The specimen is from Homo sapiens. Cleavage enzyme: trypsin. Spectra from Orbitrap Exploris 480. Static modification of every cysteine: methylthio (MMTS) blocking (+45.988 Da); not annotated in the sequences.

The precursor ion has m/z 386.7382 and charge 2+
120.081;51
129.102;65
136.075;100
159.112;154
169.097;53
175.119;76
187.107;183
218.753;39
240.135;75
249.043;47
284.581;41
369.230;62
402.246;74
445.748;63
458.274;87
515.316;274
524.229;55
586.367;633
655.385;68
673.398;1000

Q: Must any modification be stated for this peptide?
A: No, none.

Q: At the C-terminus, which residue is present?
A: Arginine (R).

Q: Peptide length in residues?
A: The peptide has 7 residues.

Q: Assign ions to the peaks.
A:
y1 +R	175.119
y3 +QV	402.246
y5 +AL	586.367
y6 +S	673.398
b2 +VS	187.107
y6-18	655.385
b2-18	169.097
b3-18	240.135
a2	159.112

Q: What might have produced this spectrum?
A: VSALQVR [0.90]